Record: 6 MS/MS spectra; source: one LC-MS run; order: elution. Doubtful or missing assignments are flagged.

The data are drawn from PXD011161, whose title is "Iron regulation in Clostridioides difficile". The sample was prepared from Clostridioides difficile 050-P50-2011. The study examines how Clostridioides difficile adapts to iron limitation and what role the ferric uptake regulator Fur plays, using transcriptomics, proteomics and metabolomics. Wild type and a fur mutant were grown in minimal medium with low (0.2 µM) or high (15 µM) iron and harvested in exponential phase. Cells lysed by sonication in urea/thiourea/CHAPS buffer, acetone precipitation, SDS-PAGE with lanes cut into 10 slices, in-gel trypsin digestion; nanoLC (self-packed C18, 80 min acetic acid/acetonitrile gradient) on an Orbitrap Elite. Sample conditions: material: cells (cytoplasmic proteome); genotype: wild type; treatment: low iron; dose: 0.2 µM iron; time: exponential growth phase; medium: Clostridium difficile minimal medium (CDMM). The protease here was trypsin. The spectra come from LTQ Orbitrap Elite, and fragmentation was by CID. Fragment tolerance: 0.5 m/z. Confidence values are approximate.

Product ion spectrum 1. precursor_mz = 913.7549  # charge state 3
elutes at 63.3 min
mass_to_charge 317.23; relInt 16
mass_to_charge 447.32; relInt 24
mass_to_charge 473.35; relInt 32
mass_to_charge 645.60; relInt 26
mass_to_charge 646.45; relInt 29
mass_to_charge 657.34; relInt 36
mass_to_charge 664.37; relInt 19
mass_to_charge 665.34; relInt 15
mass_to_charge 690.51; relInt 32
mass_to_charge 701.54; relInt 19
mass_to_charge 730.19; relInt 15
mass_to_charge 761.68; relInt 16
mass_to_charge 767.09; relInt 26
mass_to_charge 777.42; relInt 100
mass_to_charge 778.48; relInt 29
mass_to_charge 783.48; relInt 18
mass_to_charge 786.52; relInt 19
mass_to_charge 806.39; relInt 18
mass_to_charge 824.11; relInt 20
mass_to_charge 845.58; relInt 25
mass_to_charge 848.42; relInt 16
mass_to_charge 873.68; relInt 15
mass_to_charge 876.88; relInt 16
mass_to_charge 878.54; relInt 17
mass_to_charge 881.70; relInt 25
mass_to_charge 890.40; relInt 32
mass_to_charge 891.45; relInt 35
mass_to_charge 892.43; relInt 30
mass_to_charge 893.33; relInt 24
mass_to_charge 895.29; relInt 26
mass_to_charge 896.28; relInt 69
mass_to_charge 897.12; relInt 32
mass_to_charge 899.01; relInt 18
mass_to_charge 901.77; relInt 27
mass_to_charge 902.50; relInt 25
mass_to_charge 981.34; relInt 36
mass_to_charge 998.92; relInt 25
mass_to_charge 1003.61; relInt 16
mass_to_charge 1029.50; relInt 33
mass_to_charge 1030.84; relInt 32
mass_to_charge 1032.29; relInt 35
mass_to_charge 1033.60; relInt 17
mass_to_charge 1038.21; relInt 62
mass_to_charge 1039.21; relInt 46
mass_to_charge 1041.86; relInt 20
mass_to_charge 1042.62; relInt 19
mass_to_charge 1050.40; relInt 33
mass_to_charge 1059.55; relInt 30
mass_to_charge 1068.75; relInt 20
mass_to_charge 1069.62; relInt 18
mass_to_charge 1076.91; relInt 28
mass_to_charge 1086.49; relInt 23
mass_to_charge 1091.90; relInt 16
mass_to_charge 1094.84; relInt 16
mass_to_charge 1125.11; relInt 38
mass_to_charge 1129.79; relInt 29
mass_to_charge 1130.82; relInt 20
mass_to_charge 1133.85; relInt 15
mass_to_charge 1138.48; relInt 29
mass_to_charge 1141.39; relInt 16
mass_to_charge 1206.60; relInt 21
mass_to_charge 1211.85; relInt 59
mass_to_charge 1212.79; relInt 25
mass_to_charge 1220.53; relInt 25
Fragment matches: none made
Interpretation: none found
Precursor neutral mass: 2738.243 Da

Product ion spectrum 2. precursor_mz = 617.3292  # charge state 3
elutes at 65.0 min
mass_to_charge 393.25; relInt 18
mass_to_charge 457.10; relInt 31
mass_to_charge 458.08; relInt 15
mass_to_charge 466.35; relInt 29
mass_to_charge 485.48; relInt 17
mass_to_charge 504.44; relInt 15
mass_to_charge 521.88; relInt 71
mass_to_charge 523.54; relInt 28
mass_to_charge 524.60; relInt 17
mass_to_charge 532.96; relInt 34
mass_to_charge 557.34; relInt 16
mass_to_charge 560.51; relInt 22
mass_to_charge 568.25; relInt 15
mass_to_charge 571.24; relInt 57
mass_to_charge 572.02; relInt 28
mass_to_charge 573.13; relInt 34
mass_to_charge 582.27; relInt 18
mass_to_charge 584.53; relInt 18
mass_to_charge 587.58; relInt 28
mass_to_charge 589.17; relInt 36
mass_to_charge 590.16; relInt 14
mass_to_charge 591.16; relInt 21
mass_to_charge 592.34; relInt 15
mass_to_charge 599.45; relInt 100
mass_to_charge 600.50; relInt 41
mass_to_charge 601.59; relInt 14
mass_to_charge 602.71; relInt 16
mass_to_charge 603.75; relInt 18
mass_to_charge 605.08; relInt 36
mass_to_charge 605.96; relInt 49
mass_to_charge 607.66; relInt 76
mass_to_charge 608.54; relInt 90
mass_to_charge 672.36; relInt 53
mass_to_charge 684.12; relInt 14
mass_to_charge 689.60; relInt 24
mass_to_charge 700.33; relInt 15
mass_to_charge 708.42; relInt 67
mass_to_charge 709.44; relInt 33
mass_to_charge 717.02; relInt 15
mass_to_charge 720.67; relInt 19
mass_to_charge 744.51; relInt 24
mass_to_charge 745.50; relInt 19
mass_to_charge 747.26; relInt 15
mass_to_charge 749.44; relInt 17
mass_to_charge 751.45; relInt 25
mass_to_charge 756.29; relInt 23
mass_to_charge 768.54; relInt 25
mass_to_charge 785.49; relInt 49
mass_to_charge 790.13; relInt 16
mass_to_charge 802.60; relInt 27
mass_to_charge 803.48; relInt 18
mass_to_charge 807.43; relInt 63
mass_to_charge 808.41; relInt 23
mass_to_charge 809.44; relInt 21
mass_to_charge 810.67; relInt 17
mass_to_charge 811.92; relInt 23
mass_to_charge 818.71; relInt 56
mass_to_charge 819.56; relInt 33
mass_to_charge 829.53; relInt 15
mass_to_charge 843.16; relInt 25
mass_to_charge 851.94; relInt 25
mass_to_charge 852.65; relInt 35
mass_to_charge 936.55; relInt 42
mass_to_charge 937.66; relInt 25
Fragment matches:
393.25  y3 +FVK
708.42  y6 +SDL
807.43  y7 +V
936.55  y8 +E
532.96  y9^2+ +Q
589.17  y10^2+ +I
818.71  y14^2+
785.49  b7
521.88  b9^2+ +QE
571.24  b10^2+ +V
802.60  b14^2+
851.94  b15^2+ +V
672.36  b6 or b12^2+
709.44  y6 iso1
808.41  y7 iso1
937.66  y8 iso1
Interpretation: NVKDSQIQEVSDLFVK picked at isotope +1
Chance of being right: 99%
Formula: C81H133N21O28; Monoisotopic mass: 1847.9629 Da; Intensity explained: 35%; Precursor neutral mass: 1848.966 Da (M+1 peak)

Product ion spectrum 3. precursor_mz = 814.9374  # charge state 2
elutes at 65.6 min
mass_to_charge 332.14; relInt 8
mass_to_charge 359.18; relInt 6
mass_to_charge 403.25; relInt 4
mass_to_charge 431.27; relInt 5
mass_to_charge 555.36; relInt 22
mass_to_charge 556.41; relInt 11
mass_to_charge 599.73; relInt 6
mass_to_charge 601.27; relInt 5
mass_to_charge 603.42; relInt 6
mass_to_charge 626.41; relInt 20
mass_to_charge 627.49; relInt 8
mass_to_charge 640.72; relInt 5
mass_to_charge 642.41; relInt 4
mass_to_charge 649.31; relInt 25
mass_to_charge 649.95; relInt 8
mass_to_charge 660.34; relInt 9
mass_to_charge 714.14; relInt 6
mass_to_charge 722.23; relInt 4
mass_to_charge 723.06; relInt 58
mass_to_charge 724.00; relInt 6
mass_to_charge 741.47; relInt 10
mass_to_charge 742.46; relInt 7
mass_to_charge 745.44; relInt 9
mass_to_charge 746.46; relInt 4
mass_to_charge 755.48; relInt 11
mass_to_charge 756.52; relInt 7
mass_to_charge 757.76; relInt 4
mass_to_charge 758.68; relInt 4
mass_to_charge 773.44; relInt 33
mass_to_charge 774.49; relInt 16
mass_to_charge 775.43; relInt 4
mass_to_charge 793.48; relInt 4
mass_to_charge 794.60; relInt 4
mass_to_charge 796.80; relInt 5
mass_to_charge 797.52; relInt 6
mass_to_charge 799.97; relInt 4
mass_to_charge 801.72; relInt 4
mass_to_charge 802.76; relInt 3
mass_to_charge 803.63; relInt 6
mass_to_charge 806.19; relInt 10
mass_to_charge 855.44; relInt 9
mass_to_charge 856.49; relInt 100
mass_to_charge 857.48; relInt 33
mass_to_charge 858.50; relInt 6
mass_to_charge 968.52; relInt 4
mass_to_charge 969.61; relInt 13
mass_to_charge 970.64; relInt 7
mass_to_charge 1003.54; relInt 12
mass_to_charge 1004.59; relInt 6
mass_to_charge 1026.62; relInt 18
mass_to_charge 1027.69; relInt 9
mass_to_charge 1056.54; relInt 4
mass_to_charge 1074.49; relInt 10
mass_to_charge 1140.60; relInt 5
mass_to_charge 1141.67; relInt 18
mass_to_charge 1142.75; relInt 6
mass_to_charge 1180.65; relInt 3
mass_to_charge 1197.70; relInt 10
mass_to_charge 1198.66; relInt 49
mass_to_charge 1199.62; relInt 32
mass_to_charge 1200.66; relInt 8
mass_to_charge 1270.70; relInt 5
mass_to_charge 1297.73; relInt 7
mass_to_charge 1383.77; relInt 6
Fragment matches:
359.18  y3 +LAR
555.36  y5 +PV
626.41  y6 +A
741.47  y7 +D
856.49  y8 +N[Deamidated]
969.61  y9 +I
1026.62  y10 +G
1141.67  y11 +D
1198.66  y12 +G
1297.73  y13 +V
649.31  y13^2+
723.06  y14^2+ +F
332.14  b3 +IAF
431.27  b4 +V
603.42  b6 +GD
660.34  b7 +G
773.44  b8 +I
1003.54  b10 +N[Deamidated]D
1074.49  b11 +A
1270.70  b13 +PV
1383.77  b14 +L
1180.65  y12-H2O
642.41  b7-H2O
755.48  b8-H2O
1056.54  b11-H2O
403.25  a4
745.44  a8
806.19  precursor-H2O^2+
556.41  y5 iso1
627.49  y6 iso1
756.52  b8-H2O iso1
774.49  b8 iso1
857.48  y8 iso1
970.64  y9 iso1
1004.59  b10 iso1
1027.69  y10 iso1
1142.75  y11 iso1
1199.62  y12 iso1
Interpretation: IAFVGDGIN[Deamidated]DAPVLAR
Chance of being right: 95%
Formula: C73H117N19O23; Monoisotopic mass: 1627.8570 Da; Precursor mass error: +2.0 ppm; Intensity explained: 81%; Precursor neutral mass: 1627.860 Da

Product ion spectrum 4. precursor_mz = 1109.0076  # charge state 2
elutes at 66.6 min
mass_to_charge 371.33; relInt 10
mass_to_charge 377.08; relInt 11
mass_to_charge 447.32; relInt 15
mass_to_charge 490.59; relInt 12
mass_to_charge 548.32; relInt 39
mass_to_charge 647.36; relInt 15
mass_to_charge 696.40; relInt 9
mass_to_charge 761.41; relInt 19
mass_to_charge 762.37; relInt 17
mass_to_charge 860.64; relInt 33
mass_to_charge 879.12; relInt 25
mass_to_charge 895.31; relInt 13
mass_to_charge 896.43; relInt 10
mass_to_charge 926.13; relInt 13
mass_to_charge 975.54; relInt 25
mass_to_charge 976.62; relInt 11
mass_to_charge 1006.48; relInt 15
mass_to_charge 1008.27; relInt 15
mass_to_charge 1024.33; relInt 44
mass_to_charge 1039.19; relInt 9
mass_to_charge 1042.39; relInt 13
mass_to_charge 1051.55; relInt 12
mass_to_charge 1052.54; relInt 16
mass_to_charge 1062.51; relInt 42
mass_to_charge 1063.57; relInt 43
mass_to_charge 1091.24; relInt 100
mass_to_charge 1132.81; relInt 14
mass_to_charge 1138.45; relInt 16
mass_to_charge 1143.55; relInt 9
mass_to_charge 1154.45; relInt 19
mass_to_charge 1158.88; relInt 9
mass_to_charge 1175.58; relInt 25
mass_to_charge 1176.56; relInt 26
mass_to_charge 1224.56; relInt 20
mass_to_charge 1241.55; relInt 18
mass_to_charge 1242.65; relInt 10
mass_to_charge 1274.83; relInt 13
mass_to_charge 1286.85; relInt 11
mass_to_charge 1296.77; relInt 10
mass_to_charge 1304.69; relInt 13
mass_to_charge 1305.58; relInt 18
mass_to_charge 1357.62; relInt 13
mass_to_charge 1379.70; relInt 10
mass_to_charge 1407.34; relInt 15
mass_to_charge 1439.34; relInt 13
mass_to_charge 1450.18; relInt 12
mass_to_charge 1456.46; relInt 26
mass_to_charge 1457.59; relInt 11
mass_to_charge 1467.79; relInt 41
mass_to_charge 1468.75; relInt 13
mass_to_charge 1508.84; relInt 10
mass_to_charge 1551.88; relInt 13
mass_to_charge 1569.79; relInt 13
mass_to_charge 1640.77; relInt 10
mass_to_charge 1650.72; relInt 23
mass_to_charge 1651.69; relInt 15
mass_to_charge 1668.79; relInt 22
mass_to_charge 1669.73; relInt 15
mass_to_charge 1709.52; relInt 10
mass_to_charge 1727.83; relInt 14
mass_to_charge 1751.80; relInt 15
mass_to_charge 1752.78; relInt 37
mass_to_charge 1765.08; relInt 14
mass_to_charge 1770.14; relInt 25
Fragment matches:
447.32  y4
548.32  y5 +T
647.36  y6 +V
761.41  y7 +N
860.64  y8 +V
975.54  y9 +D
1062.51  y10 +S
1175.58  y11 +L
1304.69  y12 +E
1467.79  y13 +Y
377.08  b3 +DFN
1154.45  b10
1241.55  b11 +S
1569.79  b14 +DVN
1668.79  b15 +V
895.31  b8-NH3
1024.33  b9-NH3
1224.56  b11-NH3
1650.72  b15-H2O
1751.80  b16-H2O
1752.78  b16-NH3
1640.77  a15
976.62  y9 iso1
1242.65  b11 iso1
1468.75  y13 iso1
1651.69  b15-H2O iso1
1669.73  b15 iso1
Interpretation: DFNISGDYELSDVNVTN[Deamidated]GQK picked at isotope +1
Chance of being right: 35%
Precursor neutral mass: 2216.001 Da (M+1 peak)

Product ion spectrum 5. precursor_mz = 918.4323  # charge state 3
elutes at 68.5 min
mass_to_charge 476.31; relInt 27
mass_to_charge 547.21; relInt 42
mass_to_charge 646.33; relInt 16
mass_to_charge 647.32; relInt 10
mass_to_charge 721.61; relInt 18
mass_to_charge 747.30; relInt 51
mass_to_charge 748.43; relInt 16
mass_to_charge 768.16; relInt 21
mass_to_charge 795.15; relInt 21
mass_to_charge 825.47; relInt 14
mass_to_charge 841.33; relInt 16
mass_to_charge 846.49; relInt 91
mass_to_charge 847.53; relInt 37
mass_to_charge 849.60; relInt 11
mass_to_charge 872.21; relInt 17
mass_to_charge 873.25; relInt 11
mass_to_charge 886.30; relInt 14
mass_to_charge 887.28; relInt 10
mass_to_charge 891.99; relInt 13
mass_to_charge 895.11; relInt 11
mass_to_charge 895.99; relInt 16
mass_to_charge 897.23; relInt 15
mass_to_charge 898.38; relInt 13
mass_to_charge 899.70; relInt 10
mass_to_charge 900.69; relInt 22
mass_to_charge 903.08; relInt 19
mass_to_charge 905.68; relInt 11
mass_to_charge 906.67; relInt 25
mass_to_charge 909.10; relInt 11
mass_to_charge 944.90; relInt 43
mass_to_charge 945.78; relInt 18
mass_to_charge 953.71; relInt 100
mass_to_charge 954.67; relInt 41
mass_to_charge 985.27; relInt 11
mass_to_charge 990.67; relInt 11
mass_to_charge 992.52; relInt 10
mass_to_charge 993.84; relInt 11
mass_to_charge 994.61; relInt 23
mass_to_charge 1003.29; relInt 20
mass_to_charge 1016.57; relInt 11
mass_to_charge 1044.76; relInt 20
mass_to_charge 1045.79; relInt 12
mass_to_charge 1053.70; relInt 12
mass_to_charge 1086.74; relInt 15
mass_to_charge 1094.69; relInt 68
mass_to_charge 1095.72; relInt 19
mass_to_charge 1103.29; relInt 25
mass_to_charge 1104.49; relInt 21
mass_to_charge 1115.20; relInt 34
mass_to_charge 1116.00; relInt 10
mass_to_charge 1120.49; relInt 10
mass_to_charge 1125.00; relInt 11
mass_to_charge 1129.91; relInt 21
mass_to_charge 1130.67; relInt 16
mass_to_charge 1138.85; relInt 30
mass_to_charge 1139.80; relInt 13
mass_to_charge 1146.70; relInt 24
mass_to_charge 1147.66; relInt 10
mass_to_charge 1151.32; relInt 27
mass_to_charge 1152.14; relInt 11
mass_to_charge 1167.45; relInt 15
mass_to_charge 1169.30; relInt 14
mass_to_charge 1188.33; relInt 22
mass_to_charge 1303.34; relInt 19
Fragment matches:
476.31  y4
547.21  y5 +A
646.33  y6 +V
747.30  y7 +T
846.49  y8 +V
1146.70  y11 +SNV
849.60  b7
953.71  b16^2+
1003.29  b17^2+ +V
1053.70  b18^2+ +T
1103.29  b19^2+ +V
1138.85  b20^2+ +A
1167.45  b21^2+ +G
748.43  y7 iso1
847.53  y8 iso1
1147.66  y11 iso1
Interpretation: DYVDDLKTYNNTYSNVVTVAGEDR picked at isotope +2
Chance of being right: 45%
Alternative assignments: DYVDDLKTYNN[Deamidated]TYSNVVTVAGEDR picked at isotope +1, 20%; DYVDDLKTYN[Deamidated]NTYSNVVTVAGEDR picked at isotope +1, 15%
Precursor neutral mass: 2752.275 Da (M+2 peak)

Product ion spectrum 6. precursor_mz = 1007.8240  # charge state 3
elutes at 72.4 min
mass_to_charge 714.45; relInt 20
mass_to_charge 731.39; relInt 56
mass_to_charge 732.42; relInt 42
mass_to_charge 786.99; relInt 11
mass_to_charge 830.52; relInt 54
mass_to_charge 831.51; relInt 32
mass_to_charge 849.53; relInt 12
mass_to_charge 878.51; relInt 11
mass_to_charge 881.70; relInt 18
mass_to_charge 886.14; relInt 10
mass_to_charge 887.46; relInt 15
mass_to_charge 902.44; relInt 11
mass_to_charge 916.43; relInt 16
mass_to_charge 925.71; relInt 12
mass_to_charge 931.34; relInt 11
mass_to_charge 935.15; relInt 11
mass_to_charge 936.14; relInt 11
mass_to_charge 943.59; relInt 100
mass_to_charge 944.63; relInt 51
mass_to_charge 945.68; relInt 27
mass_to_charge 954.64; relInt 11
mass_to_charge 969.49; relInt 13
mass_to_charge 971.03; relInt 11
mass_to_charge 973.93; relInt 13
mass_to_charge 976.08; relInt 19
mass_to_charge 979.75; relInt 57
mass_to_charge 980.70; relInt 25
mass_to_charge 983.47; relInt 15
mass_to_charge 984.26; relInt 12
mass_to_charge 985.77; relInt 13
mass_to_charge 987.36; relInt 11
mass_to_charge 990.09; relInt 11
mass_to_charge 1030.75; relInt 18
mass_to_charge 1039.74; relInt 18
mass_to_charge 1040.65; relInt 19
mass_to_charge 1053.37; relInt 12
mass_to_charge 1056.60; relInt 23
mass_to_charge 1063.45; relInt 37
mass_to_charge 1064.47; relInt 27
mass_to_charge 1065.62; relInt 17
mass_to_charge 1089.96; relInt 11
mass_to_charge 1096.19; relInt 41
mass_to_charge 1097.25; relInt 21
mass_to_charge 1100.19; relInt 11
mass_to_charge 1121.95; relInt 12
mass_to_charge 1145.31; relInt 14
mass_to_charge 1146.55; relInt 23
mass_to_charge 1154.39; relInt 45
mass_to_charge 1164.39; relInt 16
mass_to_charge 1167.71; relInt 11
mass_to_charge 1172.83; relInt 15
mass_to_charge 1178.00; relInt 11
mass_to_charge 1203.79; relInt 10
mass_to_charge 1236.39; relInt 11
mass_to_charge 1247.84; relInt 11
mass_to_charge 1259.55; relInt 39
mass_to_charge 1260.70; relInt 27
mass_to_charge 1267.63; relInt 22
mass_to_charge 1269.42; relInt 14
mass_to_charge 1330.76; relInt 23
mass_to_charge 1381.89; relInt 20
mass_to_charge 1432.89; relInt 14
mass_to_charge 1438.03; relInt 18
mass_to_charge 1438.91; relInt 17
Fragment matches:
731.39  y6
830.52  y7 +V
943.59  y8 +I
1056.60  y9 +I
881.70  y16^2+
979.75  y18^2+ +PV
1154.39  y21^2+ +SDM[Oxidation]
1203.79  y22^2+ +V
916.43  b9
1063.45  b10 +M[Oxidation]
1259.55  b12 +PV
925.71  b18^2+
1096.19  b21^2+ +DII
831.51  y7 iso1
944.63  y8 iso1
1064.47  b10 iso1
1260.70  b12 iso1
Interpretation: ILN[Deamidated]GESVSDM[Oxidation]PVATSDDTDIIVNEDILK picked at isotope +1
Chance of being right: 90%
Formula: C127H210N30O52S; Monoisotopic mass: 3019.4431 Da; Intensity explained: 47%; Precursor neutral mass: 3020.450 Da (M+1 peak)